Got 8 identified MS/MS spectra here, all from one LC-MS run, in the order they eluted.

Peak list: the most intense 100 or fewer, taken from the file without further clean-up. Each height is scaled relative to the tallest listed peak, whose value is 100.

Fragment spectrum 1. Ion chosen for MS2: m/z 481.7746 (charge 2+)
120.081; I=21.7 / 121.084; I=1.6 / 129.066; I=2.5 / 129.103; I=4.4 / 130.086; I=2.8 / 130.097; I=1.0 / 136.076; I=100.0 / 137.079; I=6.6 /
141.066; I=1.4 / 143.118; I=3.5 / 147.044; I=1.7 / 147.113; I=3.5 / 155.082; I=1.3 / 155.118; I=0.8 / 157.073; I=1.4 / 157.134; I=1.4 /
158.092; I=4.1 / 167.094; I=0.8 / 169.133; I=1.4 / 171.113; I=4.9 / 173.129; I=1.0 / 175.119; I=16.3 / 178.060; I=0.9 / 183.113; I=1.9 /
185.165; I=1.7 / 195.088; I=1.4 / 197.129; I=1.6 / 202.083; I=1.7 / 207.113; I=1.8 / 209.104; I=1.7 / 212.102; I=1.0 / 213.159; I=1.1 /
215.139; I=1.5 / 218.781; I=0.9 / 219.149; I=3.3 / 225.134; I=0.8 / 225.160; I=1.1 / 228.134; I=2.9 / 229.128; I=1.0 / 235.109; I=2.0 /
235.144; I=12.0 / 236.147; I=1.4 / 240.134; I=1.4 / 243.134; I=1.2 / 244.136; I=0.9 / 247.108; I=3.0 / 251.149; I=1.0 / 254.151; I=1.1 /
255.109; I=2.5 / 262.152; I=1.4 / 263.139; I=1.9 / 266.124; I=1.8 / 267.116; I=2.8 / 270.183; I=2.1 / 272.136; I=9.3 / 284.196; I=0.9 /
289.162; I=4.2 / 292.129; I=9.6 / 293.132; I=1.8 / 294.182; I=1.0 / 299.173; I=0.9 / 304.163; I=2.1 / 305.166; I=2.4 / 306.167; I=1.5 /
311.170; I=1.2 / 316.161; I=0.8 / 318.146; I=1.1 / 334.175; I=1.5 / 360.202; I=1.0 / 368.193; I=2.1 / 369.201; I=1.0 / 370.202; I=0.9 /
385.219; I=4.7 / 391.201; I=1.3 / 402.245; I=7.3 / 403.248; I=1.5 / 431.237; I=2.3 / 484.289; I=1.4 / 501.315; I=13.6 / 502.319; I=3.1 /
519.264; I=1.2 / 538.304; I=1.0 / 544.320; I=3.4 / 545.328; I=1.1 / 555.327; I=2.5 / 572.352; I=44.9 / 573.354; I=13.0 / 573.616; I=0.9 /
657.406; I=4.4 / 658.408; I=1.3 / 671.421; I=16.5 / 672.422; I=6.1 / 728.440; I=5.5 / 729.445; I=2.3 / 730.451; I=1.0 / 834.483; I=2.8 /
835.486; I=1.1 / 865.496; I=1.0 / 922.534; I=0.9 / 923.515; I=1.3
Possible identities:
  GAYVAVINR (99%)
Intensity explained: 71%
Bond coverage: 7 of 8
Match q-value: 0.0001
Identified fragments: imm(Y) (136.076), y5 (572.352), y6 (671.421), y1 (175.119), y4 (501.315), y5 13C (573.354), internal YV-CO (235.144), b3 (292.129), y2-NH3 (272.136), y3 (402.245), imm(Y) 13C (137.079), y6 13C (672.422), internal VA (171.113), y3-NH3 (385.219), y2 (289.162), y1-NH3 (158.092), internal VA-CO (143.118), y4 13C (502.319), internal IN (228.134), y7 (834.483), y5-NH3 (555.327), b2 (129.066), internal VAV (270.183), internal AY (235.109), internal YV (263.139), b3 13C (293.132), internal AY-CO (207.113), internal VI-CO (185.165), internal AYV (334.175), y3 13C (403.248), y4-NH3 (484.289), internal YV-CO 13C (236.147), b4 (391.201), internal VI (213.159), y7 13C (835.486), internal AVI (284.196)

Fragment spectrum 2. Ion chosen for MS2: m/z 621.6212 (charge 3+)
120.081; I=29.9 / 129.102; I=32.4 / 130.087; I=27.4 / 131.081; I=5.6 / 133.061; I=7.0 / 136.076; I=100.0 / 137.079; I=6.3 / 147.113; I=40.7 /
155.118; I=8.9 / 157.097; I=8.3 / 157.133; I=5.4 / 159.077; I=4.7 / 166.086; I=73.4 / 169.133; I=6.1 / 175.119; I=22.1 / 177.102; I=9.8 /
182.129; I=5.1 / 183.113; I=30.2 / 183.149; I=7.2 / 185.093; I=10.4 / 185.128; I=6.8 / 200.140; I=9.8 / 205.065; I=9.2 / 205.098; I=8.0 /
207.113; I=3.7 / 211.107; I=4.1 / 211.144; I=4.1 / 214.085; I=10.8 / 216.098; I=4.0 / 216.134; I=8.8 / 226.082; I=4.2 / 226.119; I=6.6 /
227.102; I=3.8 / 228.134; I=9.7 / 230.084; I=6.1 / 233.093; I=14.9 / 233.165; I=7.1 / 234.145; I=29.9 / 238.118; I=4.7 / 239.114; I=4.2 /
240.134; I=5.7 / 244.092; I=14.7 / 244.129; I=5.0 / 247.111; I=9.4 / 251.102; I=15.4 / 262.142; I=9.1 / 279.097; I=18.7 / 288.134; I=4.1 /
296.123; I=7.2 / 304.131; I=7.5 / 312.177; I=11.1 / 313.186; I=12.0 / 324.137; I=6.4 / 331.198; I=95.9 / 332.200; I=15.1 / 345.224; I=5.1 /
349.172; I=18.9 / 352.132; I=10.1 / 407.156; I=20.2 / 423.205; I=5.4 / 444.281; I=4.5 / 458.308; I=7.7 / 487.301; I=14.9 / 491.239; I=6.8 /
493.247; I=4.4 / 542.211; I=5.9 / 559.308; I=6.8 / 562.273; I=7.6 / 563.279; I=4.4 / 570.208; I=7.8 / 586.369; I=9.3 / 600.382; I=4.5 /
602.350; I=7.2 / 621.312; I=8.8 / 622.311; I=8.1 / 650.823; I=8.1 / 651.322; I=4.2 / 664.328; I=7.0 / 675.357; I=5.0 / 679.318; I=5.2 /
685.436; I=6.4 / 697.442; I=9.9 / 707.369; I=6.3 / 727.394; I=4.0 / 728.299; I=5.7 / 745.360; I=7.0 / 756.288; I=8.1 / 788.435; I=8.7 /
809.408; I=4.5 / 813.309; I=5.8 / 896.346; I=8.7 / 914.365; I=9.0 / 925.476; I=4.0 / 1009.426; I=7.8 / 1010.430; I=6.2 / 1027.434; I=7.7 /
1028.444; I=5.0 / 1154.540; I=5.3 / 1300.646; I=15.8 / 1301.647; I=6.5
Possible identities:
  YDQVGGGC[+57.0215]THWGTIPSK (99%)
Intensity explained: 39%
Bond coverage: 9 of 16
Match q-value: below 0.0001
Identified fragments: imm(Y) (136.076), y3 (331.198), y1 (147.113), y1-H2O (129.102), y2 (234.145), y1-NH3 (130.087), b3 (407.156), b2 (279.097), a2 (251.102), y3 13C (332.200), y3-H2O (313.186), y2-H2O (216.134), y7 (788.435), y3-H2O++ (157.097), y6 (602.350), imm(Y) 13C (137.079), y13++ (679.318), y4 (444.281)
Likely interfering peptide: VM[+15.9949]GFIGGTSDRPAPISDK (3+), giving b2 (247.111), y2 (262.142), b3 (304.131), y3 (349.172), y5 (559.308), y7 (727.394), y13 (1300.646)

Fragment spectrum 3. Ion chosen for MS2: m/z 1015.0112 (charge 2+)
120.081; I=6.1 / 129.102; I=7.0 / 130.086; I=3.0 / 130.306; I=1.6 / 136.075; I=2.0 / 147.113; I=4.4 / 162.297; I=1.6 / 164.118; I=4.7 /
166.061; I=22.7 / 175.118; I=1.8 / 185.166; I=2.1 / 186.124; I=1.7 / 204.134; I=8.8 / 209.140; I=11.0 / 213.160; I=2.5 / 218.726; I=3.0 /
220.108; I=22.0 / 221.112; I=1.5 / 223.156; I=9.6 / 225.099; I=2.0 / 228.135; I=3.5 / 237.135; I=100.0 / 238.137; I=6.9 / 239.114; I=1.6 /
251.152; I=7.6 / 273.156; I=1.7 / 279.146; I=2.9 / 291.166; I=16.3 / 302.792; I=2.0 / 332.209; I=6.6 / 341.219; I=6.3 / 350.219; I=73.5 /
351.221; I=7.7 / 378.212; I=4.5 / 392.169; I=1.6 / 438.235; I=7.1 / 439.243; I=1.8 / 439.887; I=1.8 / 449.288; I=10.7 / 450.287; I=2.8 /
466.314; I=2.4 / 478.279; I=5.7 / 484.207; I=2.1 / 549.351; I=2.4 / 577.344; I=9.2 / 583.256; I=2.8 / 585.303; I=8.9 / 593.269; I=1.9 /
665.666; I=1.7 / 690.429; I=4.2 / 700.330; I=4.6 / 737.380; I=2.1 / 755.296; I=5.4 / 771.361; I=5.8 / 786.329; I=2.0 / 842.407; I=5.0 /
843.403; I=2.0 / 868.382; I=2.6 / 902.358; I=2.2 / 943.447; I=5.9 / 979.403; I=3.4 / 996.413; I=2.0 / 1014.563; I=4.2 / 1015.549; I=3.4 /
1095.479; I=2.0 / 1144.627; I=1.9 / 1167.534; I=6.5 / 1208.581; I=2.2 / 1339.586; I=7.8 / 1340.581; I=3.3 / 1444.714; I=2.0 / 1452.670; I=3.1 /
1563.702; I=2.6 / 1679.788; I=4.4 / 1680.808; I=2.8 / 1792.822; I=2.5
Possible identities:
  VHIVQLGDSHTAADFFSGK (99%)
Intensity explained: 76%
Bond coverage: 15 of 18
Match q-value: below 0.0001
Identified fragments: b2 (237.135), b3 (350.219), y3 (291.166), a2 (209.140), b4 (449.288), internal HI-CO (223.156), b5 (577.344), y5 (585.303), y2 (204.134), y13 (1339.586), b3 13C (351.221), internal HI (251.152), y4 (438.235), y1-H2O (129.102), b2 13C (238.137), b3-H2O (332.209), y11 (1167.534), internal IVQ (341.219), imm(F) (120.081), y9 (943.447), y7 (771.361), internal HIVQ (478.279), y8 (842.407), y6 (700.330), y16 (1679.788), y1 (147.113), b6 (690.429), internal VQ (228.135), y13 13C (1340.581), y14 (1452.670), y1-NH3 (130.086), b4 13C (450.287), y15-NH3 (1563.702), internal IV (213.160), a5 (549.351), internal IV-CO (185.166), y8 13C (843.403), internal SH (225.099), b14 (1444.714), y4 13C (439.243), y3-H2O (273.156), y2-H2O (186.124), internal HT (239.114)

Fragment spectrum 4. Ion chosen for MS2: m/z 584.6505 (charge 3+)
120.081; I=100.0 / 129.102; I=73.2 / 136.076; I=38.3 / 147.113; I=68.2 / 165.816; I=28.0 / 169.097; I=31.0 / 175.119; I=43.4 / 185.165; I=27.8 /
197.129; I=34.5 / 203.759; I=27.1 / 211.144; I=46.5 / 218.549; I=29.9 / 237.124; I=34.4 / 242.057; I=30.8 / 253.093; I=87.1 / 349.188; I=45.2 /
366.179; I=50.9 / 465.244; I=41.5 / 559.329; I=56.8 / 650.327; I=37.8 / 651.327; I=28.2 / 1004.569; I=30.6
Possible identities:
  DHIVANVELTTPLMAK (90%)
Intensity explained: 54%
Bond coverage: 7 of 15
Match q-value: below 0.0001
Identified fragments: b2 (253.093), y1-H2O (129.102), y1 (147.113), y5 (559.329), b3 (366.179), internal PL (211.144), y3 (349.188), b4 (465.244), b6 (650.327), b6 13C (651.327)

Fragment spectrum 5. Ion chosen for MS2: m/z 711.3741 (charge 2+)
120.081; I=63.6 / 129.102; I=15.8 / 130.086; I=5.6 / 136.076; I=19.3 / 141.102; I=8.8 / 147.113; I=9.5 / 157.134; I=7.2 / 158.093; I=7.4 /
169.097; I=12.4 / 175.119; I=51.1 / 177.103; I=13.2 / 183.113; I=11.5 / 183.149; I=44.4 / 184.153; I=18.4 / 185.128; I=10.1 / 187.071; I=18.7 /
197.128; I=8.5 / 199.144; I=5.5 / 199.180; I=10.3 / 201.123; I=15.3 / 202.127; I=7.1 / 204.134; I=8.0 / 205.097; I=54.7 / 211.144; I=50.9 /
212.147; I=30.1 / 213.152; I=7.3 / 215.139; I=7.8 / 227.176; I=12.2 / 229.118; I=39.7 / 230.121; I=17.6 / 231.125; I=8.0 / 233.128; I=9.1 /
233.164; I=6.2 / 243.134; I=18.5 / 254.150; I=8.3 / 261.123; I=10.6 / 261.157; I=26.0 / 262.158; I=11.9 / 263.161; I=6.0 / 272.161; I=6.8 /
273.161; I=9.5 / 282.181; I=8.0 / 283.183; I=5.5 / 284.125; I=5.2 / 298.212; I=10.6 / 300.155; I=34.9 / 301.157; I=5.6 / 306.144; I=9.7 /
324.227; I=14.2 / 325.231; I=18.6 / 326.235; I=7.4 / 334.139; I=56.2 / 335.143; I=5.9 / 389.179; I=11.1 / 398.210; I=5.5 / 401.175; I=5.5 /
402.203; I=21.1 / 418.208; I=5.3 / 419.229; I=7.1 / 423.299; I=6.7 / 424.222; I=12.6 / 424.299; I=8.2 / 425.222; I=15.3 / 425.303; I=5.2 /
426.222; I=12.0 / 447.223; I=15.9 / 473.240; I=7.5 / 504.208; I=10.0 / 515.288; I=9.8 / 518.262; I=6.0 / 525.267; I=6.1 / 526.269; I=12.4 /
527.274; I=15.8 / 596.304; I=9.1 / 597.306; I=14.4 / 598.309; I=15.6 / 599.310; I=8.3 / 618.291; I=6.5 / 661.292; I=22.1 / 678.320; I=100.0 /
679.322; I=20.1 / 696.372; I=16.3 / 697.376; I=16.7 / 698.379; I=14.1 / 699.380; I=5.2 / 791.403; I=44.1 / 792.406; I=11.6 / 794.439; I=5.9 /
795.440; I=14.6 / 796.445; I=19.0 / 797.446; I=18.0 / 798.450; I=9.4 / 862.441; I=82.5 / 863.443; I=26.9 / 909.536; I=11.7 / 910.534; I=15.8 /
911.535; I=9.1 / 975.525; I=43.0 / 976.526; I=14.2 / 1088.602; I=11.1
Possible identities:
  FGELLALPYQDR (99%)
Intensity explained: 58%
Bond coverage: 8 of 11
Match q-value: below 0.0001
Identified fragments: y5 (678.320), y7 (862.441), imm(F) (120.081), b3 (334.139), b2 (205.097), y1 (175.119), internal LP (211.144), internal LP-CO (183.149), y6 (791.403), y8 (975.525), internal GEL (300.155), y7 13C (863.443), y5-NH3 (661.292), y5 13C (679.322), imm(Y) (136.076), internal GE (187.071), internal EL (243.134), b4 (447.223), y8 13C (976.526), a2 (177.103), internal LL (227.176), y6 13C (792.406), internal PYQ (389.179), y9 (1088.602), internal LLA (298.212), internal PY (261.123), internal LL-CO (199.180), internal LA (185.128), internal PYQD (504.208), a3 (306.144), internal PY-CO (233.128), internal ALP (282.181), internal EL-CO (215.139), y1-NH3 (158.093), internal LA-CO (157.134), a4 (419.229), b3 13C (335.143), internal GEL 13C (301.157), y3-NH3 (401.175), y3 (418.208)

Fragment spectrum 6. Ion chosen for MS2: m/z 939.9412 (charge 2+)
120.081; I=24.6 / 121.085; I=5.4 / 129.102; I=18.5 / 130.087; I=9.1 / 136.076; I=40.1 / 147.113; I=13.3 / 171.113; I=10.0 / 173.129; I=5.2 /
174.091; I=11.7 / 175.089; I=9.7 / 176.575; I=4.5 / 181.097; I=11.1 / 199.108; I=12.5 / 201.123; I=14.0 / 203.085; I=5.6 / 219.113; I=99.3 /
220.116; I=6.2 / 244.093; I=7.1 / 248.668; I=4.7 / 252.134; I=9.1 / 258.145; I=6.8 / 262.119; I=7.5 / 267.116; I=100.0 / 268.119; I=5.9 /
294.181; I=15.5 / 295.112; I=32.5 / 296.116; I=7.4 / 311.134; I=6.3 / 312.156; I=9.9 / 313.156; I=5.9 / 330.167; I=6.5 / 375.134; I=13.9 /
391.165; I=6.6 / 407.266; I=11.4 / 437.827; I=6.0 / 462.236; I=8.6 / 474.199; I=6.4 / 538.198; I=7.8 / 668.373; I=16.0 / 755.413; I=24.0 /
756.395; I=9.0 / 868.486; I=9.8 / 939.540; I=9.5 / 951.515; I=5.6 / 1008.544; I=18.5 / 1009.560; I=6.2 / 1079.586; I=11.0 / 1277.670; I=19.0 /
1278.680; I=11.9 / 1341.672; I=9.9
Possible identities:
  YMAGDPTAGM[+15.9949]LSGGFLFK (90%)
Intensity explained: 67%
Bond coverage: 8 of 17
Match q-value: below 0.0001
Identified fragments: a2 (267.116), imm(Y) (136.076), b2 (295.112), imm(F) (120.081), y7 (755.413), y1-H2O (129.102), y10-CH4SO (1008.544), y6 (668.373), y2 (294.181), internal LS (201.123), internal MAGD (375.134), y1 (147.113), internal PT (199.108), y3 (407.266), internal PT-H2O (181.097), y11-CH4SO (1079.586), internal PT-CO (171.113), y13 (1341.672), y8 (868.486), internal MA-CO (175.089), y1-NH3 (130.087), b5 (538.198), internal GGF (262.119), b2 13C (296.116), internal AGD (244.093), internal LSG (258.145), internal PTAGM[+15.9949] (474.199), a2 13C (268.119), internal MA (203.085), imm(F) 13C (121.085), internal LS-CO (173.129)

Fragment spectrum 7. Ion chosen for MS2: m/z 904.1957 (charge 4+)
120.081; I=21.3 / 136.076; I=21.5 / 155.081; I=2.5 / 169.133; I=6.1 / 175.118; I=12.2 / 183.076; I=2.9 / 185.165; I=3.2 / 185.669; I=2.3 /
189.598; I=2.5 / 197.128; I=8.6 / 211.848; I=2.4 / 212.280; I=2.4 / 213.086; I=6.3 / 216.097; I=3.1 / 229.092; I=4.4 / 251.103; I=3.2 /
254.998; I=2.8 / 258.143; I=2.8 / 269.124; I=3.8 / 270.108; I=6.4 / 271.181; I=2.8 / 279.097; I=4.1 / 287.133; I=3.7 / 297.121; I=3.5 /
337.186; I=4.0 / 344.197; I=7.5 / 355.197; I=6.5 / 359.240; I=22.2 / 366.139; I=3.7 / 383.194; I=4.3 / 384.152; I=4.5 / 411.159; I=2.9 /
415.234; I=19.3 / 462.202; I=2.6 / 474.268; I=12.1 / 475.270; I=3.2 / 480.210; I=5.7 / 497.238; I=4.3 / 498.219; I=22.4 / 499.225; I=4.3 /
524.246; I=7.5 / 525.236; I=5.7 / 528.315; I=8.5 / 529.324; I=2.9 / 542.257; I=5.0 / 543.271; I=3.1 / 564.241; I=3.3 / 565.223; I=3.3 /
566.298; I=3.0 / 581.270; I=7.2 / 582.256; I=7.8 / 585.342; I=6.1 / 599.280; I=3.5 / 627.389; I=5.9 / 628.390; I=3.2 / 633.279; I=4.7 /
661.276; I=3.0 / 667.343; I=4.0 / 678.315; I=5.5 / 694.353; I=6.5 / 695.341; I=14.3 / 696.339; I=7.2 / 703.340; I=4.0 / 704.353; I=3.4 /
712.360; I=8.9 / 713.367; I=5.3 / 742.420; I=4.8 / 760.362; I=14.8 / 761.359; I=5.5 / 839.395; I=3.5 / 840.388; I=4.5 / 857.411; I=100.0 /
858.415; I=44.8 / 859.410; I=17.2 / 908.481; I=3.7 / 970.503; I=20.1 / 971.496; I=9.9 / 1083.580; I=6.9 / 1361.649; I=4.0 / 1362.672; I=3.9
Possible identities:
  EANNLGIPVFAIVDTNSDPDGIDYIIPGNDDAIR (90%)
Intensity explained: 81%
Bond coverage: 13 of 33
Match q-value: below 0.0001
Identified fragments: y8 (857.411), y8 13C (858.415), internal PDGID (498.219), y3 (359.240), imm(Y) (136.076), imm(F) (120.081), y9 (970.503), internal PVFA (415.234), y7 (760.362), b7-NH3 (695.341), y1 (175.118), y4 (474.268), b7 (712.360), internal PV (197.128), internal PVFAI (528.315), b6-NH3 (582.256), b5-H2O (524.246), internal PVF (344.197), b6-H2O (581.270), b7-NH3 13C (696.339), y10 (1083.580), b7-H2O (694.353), internal PDG (270.108), internal DP (213.086), internal PV-CO (169.133), internal PVFAIV (627.389), b5-NH3 (525.236), y7 13C (761.359), b7 13C (713.367), b5 (542.257), y8-NH3 (840.388), internal PGND (384.152), internal NN (229.092), internal PDGID 13C (499.225), internal PDGI (383.194), internal DY (279.097), y12 (1361.649), y6 (703.340), internal PGN (269.124), b9 (908.481), a3 (287.133), b6 (599.280), b3-H2O (297.121), y8-H2O (839.395), internal PVFAIV 13C (628.390), y4 13C (475.270), internal DY-CO (251.103), internal TN (216.097), b4-H2O (411.159), b2-H2O (183.076), y2-NH3 (271.181), internal PG (155.081)

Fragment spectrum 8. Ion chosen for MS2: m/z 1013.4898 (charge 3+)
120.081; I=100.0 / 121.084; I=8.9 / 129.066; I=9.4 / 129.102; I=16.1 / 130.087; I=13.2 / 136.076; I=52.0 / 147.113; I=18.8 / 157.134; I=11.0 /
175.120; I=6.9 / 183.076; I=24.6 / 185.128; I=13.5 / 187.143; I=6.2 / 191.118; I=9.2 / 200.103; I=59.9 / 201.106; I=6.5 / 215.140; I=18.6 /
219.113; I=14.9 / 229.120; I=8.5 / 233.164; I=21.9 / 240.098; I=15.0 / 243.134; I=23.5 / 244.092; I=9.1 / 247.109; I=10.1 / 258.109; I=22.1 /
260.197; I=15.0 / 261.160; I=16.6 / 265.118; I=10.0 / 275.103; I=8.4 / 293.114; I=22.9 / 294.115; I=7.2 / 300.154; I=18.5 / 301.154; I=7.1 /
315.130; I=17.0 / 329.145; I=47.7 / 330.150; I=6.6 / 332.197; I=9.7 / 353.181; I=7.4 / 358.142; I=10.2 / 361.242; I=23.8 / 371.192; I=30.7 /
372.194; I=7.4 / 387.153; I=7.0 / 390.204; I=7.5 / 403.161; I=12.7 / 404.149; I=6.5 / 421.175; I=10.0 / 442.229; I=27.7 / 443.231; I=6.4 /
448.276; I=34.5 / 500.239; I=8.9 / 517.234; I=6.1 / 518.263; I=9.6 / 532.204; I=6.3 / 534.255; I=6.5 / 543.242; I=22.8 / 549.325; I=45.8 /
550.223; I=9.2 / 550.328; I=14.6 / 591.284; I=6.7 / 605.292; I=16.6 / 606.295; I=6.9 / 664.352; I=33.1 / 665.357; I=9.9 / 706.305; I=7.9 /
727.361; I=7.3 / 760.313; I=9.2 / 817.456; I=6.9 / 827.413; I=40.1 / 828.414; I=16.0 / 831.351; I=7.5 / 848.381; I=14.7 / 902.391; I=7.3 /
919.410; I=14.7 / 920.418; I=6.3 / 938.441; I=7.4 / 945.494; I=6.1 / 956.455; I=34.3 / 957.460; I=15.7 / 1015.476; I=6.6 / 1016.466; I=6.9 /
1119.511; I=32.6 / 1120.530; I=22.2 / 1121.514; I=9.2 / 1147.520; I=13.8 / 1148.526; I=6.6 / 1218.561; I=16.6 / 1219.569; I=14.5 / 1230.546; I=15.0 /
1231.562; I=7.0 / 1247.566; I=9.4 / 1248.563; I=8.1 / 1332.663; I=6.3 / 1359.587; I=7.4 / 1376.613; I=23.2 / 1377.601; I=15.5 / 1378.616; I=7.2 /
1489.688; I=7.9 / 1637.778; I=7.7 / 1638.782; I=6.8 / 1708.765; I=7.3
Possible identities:
  AQELYNEALDALAFLEQYEYDTSTLK (99%)
Intensity explained: 83%
Bond coverage: 20 of 25
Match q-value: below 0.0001
Identified fragments: imm(F) (120.081), b2 (200.103), imm(Y) (136.076), b3 (329.145), y5 (549.325), y7 (827.413), y4 (448.276), y8 (956.455), y6 (664.352), y9 (1119.511), internal QEL (371.192), b4 (442.229), b2-NH3 (183.076), y3 (361.242), internal EL (243.134), y11 (1376.613), internal YE (293.114), internal QE (258.109), internal FL-CO (233.164), y1 (147.113), internal TL (215.140), internal ALD (300.154), internal NEA (315.130), b11 (1218.561), b5 (605.292), internal FL (261.160), y1-H2O (129.102), y7 13C (828.414), y8 13C (957.460), y2 (260.197), internal QE-H2O (240.098), y10-NH3 (1230.546), internal AF (219.113), b7 (848.381), b8 (919.410), y5 13C (550.328), b11 13C (1219.569), b10 (1147.520), internal AL (185.128), y1-NH3 (130.087), internal AL-CO (157.134), internal YE-CO (265.118), y6 13C (665.357), internal LAF (332.197), internal FLEQ (518.263), y10 (1247.566), internal AF-CO (191.118), internal NE (244.092), imm(F) 13C (121.084), internal LD (229.120), internal YE-H2O (275.103), y10 13C (1248.563), y12 (1489.688), internal FLE (390.204), b7-NH3 (831.351), internal FLE-H2O (372.194), internal QEL-H2O (353.181), y8-H2O (938.441), y11-NH3 (1359.587), b8-NH3 (902.391), internal YE 13C (294.115), internal ALD 13C (301.154), b5 13C (606.295), b3 13C (330.150), b9-NH3 (1015.476), b10 13C (1148.526), b2 13C (201.106), internal QELY (534.255), b4 13C (443.231), b8 13C (920.418), internal TL-CO (187.143)

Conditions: The study covers Candida albicans and Proteus mirabilis HI4320. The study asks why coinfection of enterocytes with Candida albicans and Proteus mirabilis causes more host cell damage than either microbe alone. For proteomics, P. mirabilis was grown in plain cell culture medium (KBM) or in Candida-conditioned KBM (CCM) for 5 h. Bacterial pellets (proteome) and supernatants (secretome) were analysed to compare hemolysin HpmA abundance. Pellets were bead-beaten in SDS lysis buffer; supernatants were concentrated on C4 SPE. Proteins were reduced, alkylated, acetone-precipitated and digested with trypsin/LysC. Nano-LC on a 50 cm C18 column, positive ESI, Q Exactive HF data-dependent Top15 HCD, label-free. Experimental condition: strain: HI4320; medium: KBM cell culture medium; treatment: none (unconditioned medium); time: 5 h. Digested with trypsin. The spectra were recorded on Q Exactive HF.